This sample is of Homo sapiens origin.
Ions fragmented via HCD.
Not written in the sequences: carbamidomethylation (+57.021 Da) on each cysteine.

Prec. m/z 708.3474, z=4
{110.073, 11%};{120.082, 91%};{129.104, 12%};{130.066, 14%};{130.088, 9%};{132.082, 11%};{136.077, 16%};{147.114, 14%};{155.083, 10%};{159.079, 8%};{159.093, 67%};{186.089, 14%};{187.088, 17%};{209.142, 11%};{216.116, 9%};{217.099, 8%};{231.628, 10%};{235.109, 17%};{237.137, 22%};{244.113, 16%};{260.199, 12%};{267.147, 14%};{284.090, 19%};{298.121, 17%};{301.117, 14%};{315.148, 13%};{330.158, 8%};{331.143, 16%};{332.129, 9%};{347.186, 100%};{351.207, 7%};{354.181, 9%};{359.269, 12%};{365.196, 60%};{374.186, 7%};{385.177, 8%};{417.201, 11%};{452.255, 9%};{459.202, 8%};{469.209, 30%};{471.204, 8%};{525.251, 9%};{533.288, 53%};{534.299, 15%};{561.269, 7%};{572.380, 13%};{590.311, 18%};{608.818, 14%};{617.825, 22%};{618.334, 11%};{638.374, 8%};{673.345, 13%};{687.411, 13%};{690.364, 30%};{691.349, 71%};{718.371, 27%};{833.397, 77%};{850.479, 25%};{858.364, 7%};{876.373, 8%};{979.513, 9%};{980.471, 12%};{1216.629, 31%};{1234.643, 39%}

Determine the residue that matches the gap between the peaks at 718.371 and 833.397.
Subtraction gives 115.026, which matches the residue mass of aspartate (D) (115.027).

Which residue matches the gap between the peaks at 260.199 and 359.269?
Delta = 99.070; match: valine (V) (residue mass 99.068).

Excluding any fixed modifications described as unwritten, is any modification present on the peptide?
No modification to report.

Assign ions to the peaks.
147.114 y1 +K
260.199 y2 +L
359.269 y3 +V
572.380 y5 +NV
687.411 y6 +D
850.479 y7 +Y
979.513 y8 +E
1234.643 y11 +PGT
617.825 y11^2
237.137 b2 +HV
365.196 b3 +Q
231.628 b4^2 +P
533.288 b5 +A
267.147 b5^2
590.311 b6 +G
718.371 b7 +Q
833.397 b8 +D
417.201 b8^2
980.471 b9 +F
129.104 y1-H2O
130.088 y1-NH3
1216.629 y11-H2O
608.818 y11-H2O^2
673.345 y12-NH3^2
347.186 b3-H2O
525.251 b10-H2O^2
209.142 a2
155.083 int PG
159.079 int SA
186.089 int GQ
217.099 int FS-H2O
235.109 int FS
301.117 int GQD
315.148 int WQ
331.143 int SGW
354.181 int QPAG
385.177 int PGTE
459.202 int SGWQ
469.209 int PAGQD
110.073 immonium H
120.082 immonium F
136.077 immonium Y
159.093 immonium W

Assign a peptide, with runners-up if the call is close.
- HVQPAGQDFSASGWQPGTEYDNVVLK (prob. 99%)

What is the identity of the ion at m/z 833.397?
m/z 833.397, ion b8, the first 8 residues (HVQPAGQD), charge 1+.

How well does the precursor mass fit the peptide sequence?
The deviation from the calculated m/z of 708.3412 is +8.7 ppm.

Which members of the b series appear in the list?
b2, b3, b4, b5, b6, b7, b8 and b9.